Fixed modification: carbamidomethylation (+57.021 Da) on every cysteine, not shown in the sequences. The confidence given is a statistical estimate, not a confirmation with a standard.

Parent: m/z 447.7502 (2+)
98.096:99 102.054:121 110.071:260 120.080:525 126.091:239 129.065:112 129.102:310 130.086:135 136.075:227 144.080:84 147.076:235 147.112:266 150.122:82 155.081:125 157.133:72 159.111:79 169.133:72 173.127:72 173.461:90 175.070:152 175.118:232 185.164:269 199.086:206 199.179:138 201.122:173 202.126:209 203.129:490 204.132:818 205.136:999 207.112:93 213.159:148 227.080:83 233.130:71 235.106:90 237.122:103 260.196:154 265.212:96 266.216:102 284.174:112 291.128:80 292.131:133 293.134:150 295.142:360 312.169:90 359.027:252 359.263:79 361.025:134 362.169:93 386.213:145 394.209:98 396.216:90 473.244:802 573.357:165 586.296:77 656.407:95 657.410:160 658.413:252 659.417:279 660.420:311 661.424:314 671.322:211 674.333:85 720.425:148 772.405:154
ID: SSFDVVLK (confidence 0.90)
Mods: none
Elemental formula: C41H67N9O13
Precursor mass error: +0.0 ppm
Explained intensity: 17%
Residues the ladder does not order: D4-V5
Explained peaks: y1 (147.112), y2 (260.196), y3 (359.263), y5 (573.357), y6 (720.425), b2 (175.070), y1-H2O (129.102), y1-NH3 (130.086), a2 (147.076), imm(F) (120.080)

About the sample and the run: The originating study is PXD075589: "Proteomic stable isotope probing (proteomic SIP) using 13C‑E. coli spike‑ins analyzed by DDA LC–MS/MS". Fecal and culture pellets lysed in SDS/DTT with sonication, TCA/acetone precipitation, urea resolubilisation, iodoacetamide alkylation, FASP trypsin digestion, desalting; spike-in mixes analysed by nanoLC-MS/MS (XSelect CSH C18) on Orbitrap Fusion in DDA mode. Conditions of this sample: organism: mouse gut microbiome with Escherichia coli spike-in; material: feces peptides spiked with E. coli peptides; treatment: 13C-labeled E. coli peptide spike-in; dose: 50 atom% 13C. The digest was prepared with trypsin. Mass spectrometer: Orbitrap Fusion. Fragmentation method: HCD.